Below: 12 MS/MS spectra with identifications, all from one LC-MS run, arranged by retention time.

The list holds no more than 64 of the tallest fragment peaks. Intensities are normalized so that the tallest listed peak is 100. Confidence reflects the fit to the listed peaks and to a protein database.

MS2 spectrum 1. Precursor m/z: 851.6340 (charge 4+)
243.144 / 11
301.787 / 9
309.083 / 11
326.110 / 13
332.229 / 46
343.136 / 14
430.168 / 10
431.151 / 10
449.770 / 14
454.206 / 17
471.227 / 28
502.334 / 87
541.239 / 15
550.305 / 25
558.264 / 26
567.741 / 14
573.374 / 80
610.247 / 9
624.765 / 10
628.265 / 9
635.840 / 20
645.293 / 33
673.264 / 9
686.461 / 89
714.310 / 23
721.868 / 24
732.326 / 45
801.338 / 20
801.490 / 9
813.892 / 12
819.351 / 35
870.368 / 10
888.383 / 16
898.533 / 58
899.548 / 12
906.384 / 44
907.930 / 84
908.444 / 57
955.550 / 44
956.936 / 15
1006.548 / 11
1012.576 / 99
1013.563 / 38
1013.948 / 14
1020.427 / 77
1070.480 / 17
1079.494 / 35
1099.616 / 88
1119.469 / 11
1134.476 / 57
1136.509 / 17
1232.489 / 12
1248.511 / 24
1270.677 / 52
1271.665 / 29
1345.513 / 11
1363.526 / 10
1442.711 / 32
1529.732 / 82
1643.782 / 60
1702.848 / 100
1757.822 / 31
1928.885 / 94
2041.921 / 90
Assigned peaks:
b2 243.144
y3 332.229
int(NNN) 343.136
int(NNNS) 430.168
y9²⁺ 449.770
b4-NH3 454.206
b4 471.227
y5 502.334
b5-NH3 541.239
y12²⁺ 550.305
b5 558.264
b11²⁺ 567.741
y6 573.374
b12²⁺ 624.765
b6-NH3 628.265
y14²⁺ 635.840
b6 645.293
b13-NH3²⁺ 673.264
y7 686.461
b7-H2O 714.310
b7 732.326
b8-H2O 801.338
y8 801.490
b8 819.351
b9-H2O 888.383
y9 898.533
b9 906.384
y10 955.550
y11 1012.576
b10 1020.427
y12 1099.616
b11 1134.476
b12 1248.511
y14 1270.677
b13-NH3 1345.513
Candidate sequences:
* KNNNSSSSSNNNNNNGNNSGNGNSGGPDLAGLGKK, 0.99
Precursor mass error: -1.8 ppm

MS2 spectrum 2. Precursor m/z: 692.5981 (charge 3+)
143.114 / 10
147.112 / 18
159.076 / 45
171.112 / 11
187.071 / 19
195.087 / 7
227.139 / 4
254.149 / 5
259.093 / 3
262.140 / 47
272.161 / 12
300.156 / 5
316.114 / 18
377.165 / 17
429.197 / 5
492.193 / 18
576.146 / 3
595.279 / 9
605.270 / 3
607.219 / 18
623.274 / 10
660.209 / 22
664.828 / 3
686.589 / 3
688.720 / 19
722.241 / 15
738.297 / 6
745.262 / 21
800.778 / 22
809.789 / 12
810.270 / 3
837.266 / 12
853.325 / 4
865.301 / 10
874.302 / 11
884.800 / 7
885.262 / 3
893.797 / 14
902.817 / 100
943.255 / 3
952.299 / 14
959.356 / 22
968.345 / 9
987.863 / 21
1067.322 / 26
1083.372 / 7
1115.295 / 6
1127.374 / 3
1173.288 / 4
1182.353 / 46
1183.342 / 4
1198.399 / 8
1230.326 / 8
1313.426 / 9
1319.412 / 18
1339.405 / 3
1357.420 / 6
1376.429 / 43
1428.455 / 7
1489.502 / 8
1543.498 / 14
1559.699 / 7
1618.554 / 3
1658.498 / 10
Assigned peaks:
y1 147.112
b2 159.076
int(GL) 171.112
int(GE) 187.071
int(GH) 195.087
b3-H2O 254.149
int(EE) 259.093
y2 262.140
b3 272.161
int(LGE) 300.156
int(GEE) 316.114
y3 377.165
int(LGEE) 429.197
y4 492.193
y5 607.219
y11²⁺ 660.209
parent-H2O³⁺ 686.589
y12²⁺ 688.720
y6 722.241
y13²⁺ 745.262
y14-H2O²⁺ 800.778
y14²⁺ 809.789
y7 837.266
y15-H2O²⁺ 865.301
y15²⁺ 874.302
y16²⁺ 902.817
y8 952.299
y17²⁺ 959.356
y18²⁺ 987.863
y9 1067.322
y10 1182.353
y11 1319.412
y12 1376.429
y13 1489.502
y14 1618.554
Candidate sequences:
* TGLGEELGHDDDDDDDDDK, 0.99
Precursor mass error: +0.1 ppm

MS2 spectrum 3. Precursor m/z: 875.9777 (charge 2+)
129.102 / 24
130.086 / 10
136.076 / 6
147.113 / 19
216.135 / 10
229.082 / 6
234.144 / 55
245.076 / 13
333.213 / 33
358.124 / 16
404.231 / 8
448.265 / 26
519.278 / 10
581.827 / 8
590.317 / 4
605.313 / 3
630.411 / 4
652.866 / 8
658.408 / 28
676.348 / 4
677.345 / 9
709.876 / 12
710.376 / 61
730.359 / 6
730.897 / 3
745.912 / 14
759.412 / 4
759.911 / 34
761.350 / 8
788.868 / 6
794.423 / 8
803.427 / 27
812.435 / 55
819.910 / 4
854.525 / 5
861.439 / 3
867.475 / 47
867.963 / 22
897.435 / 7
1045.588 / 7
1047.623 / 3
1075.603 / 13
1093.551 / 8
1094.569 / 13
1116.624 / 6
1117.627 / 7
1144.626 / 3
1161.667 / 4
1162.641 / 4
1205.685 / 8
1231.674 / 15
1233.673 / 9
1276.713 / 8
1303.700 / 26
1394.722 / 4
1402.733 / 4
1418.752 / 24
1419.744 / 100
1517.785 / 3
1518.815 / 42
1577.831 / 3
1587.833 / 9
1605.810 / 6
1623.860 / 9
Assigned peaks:
y1-H2O 129.102
y1-NH3 130.086
imm Y 136.076
y1 147.113
y2-H2O 216.135
y2 234.144
y3 333.213
b3 448.265
y5 519.278
y6 590.317
a5 630.411
b5 658.408
y7 677.345
b13²⁺ 709.876
b14²⁺ 759.412
b15-NH3²⁺ 794.423
y15-NH3²⁺ 803.427
b7 854.525
parent-NH3²⁺ 867.475
y9 897.435
y11 1093.551
b10-NH3 1144.626
b12 1303.700
b13 1418.752
b15-NH3 1587.833
y15-NH3 1605.810
Candidate sequences:
* KYRPIPVGYSAADVSK, 0.99
Precursor mass error: -0.3 ppm

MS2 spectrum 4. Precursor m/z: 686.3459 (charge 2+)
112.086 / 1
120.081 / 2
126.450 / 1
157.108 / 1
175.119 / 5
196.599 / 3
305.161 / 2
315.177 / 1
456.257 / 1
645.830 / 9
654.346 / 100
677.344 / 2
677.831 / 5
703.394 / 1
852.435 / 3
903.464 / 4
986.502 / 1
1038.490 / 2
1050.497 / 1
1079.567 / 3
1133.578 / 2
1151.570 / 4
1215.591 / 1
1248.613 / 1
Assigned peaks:
imm R-NH3 112.086
imm F 120.081
y1-H2O 157.108
y1 175.119
y2-NH3 305.161
b4 456.257
parent-CH4SO²⁺ 654.346
parent-H2O²⁺ 677.344
parent-NH3²⁺ 677.831
y7-CH4SO 852.435
b8 903.464
b9-CH4SO 986.502
b9 1050.497
b10-CH4SO 1133.578
y10 1215.591
Candidate sequences:
* RIGEQFTAM(+15.99)FR, 0.90
Precursor mass error: +0.5 ppm

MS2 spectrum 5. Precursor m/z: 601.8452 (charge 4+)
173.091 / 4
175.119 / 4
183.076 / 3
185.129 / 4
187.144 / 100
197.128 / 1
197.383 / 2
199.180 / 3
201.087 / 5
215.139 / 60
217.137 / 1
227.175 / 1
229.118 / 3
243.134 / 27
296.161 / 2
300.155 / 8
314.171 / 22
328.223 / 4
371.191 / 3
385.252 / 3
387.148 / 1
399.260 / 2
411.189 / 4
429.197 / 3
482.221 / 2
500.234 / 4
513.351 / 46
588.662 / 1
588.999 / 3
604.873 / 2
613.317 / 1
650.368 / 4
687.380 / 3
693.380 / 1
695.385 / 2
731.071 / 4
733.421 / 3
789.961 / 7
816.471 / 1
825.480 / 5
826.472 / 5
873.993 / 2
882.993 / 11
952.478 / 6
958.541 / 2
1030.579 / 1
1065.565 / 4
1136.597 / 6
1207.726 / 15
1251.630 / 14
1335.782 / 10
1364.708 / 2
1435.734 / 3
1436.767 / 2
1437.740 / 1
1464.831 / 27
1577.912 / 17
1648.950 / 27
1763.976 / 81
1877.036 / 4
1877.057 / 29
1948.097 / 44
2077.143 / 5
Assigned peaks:
int(EA-CO) 173.091
y1 175.119
int(EA-H2O) 183.076
int(AI) 185.129
a2 187.144
b2-H2O 197.128
int(LL-CO) 199.180
int(EA) 201.087
b2 215.139
int(LL) 227.175
int(ID) 229.118
int(LE) 243.134
int(LEA-H2O) 296.161
int(AID) 300.155
int(LEA) 314.171
b3 328.223
int(IEQ) 371.191
y3 385.252
int(EAID) 429.197
y4 513.351
y15³⁺ 588.662
int(PKRPTD) 695.385
y14-NH3²⁺ 816.471
y7 826.472
y10 1207.726
y11 1335.782
y12 1464.831
y13 1577.912
y14 1648.950
y15 1763.976
y16 1877.057
y17 1948.097
y18 2077.143
Candidate sequences:
* TLLEAIDAIEQPKRPTDKPLR, 0.99
Precursor mass error: +1.3 ppm

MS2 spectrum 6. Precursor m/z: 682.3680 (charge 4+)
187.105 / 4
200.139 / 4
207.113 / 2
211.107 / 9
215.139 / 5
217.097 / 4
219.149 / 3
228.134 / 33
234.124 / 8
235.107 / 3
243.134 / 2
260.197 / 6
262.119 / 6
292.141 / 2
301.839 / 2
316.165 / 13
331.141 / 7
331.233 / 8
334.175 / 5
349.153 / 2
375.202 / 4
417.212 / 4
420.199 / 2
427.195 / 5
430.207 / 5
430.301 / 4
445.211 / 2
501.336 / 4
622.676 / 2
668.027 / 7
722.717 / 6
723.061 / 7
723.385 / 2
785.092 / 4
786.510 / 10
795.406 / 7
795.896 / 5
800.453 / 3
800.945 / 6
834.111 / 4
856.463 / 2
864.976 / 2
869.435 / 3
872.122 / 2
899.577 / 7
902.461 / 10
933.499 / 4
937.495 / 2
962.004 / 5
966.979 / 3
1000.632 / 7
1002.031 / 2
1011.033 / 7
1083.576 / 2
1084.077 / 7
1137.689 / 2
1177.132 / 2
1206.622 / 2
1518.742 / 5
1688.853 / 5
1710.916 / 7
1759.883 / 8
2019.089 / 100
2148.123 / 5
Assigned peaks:
int(SV) 187.105
a2 200.139
int(FS-CO) 207.113
b2-NH3 211.107
int(TI) 215.139
int(FS-H2O) 217.097
b2 228.134
int(NF-CO) 234.124
int(FS) 235.107
y2 260.197
int(NF) 262.119
int(PGH) 292.141
int(FSV-H2O) 316.165
y3 331.233
int(FSV) 334.175
b3 375.202
int(PGHQ) 420.199
y4 430.301
b4-NH3 445.211
y5 501.336
y21³⁺ 722.717
y8 786.510
y16²⁺ 800.453
y9 899.577
y10 1000.632
y21²⁺ 1083.576
y11 1137.689
y17-NH3 1710.916
y20 2019.089
y21-H2O 2148.123
Candidate sequences:
* INFSVFPGHQGGPHNHTITALAVALK, 0.99
Precursor mass error: -0.9 ppm

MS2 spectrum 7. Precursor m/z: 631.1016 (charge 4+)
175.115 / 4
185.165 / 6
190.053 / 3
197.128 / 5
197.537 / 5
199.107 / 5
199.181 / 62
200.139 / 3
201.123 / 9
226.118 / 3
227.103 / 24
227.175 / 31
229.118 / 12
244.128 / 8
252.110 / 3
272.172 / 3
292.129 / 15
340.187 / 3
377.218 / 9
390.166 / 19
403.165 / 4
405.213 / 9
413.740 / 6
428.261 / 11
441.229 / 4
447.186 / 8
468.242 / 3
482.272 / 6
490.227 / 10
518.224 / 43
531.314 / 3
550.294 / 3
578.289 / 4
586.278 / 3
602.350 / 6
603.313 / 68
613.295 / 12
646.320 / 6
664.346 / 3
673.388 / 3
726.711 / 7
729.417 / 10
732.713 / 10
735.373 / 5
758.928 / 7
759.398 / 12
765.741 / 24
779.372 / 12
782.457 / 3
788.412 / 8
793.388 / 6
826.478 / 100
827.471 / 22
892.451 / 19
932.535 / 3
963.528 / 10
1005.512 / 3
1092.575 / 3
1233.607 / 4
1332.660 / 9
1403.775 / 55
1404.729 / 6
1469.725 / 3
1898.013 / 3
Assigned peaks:
int(PV) 197.128
int(PT) 199.107
a2 199.181
int(VT) 201.123
b2 227.175
int(VE) 229.118
int(NH) 252.110
y8²⁺ 413.740
y4 428.261
y9²⁺ 482.272
int(PTIEH) 578.289
y7 729.417
y20³⁺ 732.713
y14²⁺ 758.928
y21³⁺ 765.741
y8 826.478
y15²⁺ 827.471
y9 963.528
y10 1092.575
y13 1403.775
Candidate sequences:
* LLVEEGLNHLPTIEHPVTTPVGR, 0.90
Precursor mass error: +2.9 ppm

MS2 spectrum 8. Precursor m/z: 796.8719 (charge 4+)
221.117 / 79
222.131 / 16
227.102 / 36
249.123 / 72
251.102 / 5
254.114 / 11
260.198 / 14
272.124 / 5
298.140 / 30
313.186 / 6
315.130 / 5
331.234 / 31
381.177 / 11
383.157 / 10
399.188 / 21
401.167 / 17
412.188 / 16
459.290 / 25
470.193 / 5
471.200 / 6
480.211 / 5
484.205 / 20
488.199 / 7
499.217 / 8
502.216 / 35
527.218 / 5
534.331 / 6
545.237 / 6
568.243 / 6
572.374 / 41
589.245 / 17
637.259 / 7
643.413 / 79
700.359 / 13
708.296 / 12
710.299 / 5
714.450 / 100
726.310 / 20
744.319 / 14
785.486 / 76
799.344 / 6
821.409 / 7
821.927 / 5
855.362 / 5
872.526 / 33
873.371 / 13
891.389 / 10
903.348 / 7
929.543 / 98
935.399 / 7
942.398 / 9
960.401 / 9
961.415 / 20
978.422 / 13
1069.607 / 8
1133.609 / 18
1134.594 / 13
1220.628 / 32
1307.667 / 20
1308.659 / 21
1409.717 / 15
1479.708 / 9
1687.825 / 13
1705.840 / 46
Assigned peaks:
int(PE) 227.102
b2 249.123
int(YS) 251.102
int(SPS-H2O) 254.114
y2 260.198
int(SPS) 272.124
int(PEA) 298.140
int(ALQ) 313.186
y3 331.234
int(TPEA) 399.188
int(PSSE) 401.167
b3 412.188
y4 459.290
b4 499.217
int(PSSET) 502.216
b5-H2O 568.243
y5 572.374
y6 643.413
y7 714.450
b7-H2O 726.310
b7 744.319
y8 785.486
y9 872.526
b8-H2O 873.371
b8 891.389
y10 929.543
b9-H2O 960.401
b9 978.422
y12 1133.609
y13 1220.628
y14 1307.667
y14 13C 1308.659
y18-H2O 1687.825
y18 1705.840
Candidate sequences:
* TFYSSSAFSPSSETPEATSSGM(+15.99)GSAAALQALK, 0.99
Precursor mass error: +1.0 ppm

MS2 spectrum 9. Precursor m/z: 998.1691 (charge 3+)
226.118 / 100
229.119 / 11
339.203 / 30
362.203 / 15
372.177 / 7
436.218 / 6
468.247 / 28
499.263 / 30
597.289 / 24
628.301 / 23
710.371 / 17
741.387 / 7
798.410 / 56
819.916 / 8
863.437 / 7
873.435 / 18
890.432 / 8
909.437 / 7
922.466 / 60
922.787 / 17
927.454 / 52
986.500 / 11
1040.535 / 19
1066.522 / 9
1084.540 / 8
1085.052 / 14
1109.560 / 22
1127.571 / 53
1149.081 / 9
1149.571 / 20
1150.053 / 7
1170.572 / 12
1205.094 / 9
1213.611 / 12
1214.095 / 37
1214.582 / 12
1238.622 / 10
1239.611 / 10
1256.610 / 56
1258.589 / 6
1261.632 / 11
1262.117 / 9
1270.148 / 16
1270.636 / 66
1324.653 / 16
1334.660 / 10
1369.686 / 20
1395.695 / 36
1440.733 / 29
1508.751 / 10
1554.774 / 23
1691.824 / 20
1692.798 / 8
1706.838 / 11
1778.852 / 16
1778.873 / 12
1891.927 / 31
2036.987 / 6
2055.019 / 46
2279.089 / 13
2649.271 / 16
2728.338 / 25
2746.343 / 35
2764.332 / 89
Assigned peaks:
int(PQ) 226.118
b2 229.119
int(PQL) 339.203
y3 362.203
int(LEE) 372.177
b4-H2O 436.218
int(PQLE) 468.247
y4 499.263
int(PQLEE) 597.289
y5 628.301
int(PQLEEL) 710.371
y6 741.387
y7 798.410
y8-H2O 909.437
y8 927.454
y9 1040.535
y19²⁺ 1084.540
y10-H2O 1109.560
y10 1127.571
y20²⁺ 1149.081
y21-NH3²⁺ 1205.094
y21²⁺ 1213.611
y11-H2O 1238.622
y11 1256.610
y22-NH3²⁺ 1261.632
y22²⁺ 1270.148
y12 1369.686
y13 1440.733
y14 1554.774
y15 1691.824
y16 1778.873
y17 1891.927
y18-H2O 2036.987
y18 2055.019
y20-H2O 2279.089
y23-H2O 2649.271
b24-NH3 2728.338
y24-H2O 2746.343
y24 2764.332
Candidate sequences:
* EVPQLEELYISHNALESLEGLEHNTK, 0.99
Precursor mass error: +1.0 ppm

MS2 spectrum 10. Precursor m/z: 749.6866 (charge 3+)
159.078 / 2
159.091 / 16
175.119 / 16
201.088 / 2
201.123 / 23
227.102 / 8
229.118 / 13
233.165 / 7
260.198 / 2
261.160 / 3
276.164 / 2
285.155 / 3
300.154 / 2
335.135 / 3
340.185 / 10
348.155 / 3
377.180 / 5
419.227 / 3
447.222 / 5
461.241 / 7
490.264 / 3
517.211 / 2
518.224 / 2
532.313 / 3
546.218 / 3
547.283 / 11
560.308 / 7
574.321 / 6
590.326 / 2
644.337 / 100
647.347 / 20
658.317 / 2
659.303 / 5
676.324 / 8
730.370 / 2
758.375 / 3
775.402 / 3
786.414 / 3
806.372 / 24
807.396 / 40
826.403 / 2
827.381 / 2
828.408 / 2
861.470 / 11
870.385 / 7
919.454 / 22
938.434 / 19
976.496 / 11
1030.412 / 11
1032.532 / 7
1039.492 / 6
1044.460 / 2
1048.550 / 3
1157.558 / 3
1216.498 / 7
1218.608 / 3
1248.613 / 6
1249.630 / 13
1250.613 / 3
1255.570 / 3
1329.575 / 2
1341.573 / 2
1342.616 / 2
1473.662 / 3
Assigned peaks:
int(GT) 159.078
y1 175.119
a2 201.123
b2 229.118
int(GNI) 285.155
int(YGN) 335.135
y3 377.180
y4 490.264
b5-NH3 546.218
y5 547.283
y6 644.337
b6-H2O 658.317
b6-NH3 659.303
b6 676.324
b7-NH3 758.375
b7 775.402
y7 807.396
y8 938.434
y9 1039.492
Candidate sequences:
* DLYGNIVMSGGTTMYPGLSDR, 0.99
Precursor mass error: +1.4 ppm
Probably co-isolated: IFEAVPELVGGSADLTGSNLTR (3+), giving b2 261.160, y2 276.164, b4 461.241, b5 560.308, y5 590.326, y6 647.347, y13 1248.613

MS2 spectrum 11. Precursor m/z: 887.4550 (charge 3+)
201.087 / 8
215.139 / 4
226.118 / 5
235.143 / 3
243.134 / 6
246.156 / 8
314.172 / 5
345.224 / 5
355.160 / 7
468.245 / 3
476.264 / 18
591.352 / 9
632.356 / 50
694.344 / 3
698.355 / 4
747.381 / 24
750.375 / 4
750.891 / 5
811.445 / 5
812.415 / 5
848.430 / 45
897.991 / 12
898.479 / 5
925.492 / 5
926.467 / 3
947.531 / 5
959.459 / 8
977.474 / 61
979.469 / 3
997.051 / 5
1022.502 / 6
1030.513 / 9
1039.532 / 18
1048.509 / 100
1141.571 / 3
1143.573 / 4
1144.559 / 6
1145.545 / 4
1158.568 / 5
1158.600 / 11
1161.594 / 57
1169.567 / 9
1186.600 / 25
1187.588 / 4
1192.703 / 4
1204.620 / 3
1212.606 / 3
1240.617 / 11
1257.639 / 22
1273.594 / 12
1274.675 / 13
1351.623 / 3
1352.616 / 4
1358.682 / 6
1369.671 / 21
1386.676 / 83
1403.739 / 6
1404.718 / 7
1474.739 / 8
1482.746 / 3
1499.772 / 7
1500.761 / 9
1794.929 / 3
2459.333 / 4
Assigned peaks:
int(AE) 201.087
a2 215.139
b2 243.134
y2 246.156
int(AEI) 314.172
y3 345.224
y4 476.264
y6 632.356
b6 698.355
y7 747.381
b13²⁺ 750.375
b7 811.445
y8 848.430
b8 925.492
y9-H2O 959.459
y9 977.474
b9-NH3 1022.502
b9 1039.532
y10 1048.509
y11-H2O 1143.573
y11-NH3 1144.559
b21²⁺ 1158.568
a10 1158.600
y11 1161.594
b10-NH3 1169.567
b10 1186.600
b11-NH3 1240.617
b11 1257.639
y12 1274.675
a12 1358.682
b12 1386.676
b13-NH3 1482.746
b13 1499.772
b16-H2O 1794.929
Candidate sequences:
* IENRQGLNNFAEILAETDGVMVAR, 0.99
Precursor mass error: +1.6 ppm

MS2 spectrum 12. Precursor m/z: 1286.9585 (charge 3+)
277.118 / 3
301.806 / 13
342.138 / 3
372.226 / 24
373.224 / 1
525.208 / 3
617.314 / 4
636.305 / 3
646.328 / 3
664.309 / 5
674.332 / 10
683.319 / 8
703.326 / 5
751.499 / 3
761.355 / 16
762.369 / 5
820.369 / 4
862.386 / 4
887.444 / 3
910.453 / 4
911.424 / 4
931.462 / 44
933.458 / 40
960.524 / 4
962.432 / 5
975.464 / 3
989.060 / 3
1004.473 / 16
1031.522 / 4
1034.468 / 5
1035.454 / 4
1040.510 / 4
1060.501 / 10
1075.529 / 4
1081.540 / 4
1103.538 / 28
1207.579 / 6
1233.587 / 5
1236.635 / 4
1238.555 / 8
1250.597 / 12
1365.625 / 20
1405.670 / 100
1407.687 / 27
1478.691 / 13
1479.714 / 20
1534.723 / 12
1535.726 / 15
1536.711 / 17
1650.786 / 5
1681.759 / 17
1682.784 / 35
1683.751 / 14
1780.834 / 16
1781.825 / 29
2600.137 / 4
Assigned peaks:
int(FE) 277.118
y3 372.226
y6 617.314
a7 636.305
b7 664.309
y7 674.332
b14²⁺ 683.319
y14²⁺ 703.326
b8 761.355
b9 862.386
y10 931.462
b10 933.458
b11 1004.473
y11 1060.501
b12 1103.538
y12 1207.579
b13 1250.597
b14 1365.625
y14 1405.670
b15 1478.691
y15 1534.723
b16 1535.726
y16 1681.759
y17 1780.834
y17 13C 1781.825
Candidate sequences:
* IGGPDHSPTAAVFDLGGGSTQIVFEPTFEGLSGGGMPQK, 0.90
Precursor mass error: -0.9 ppm

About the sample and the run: The sample analysed here came from Sordaria macrospora. Recorded for this sample: strain: R19027 (wild type); genotype: wild type; genome: PRJNA391581; material: mycelium; time: 7 days; medium: BMM liquid medium; method: trypsin digestion, pH 8. The peptides result from digestion with trypsin.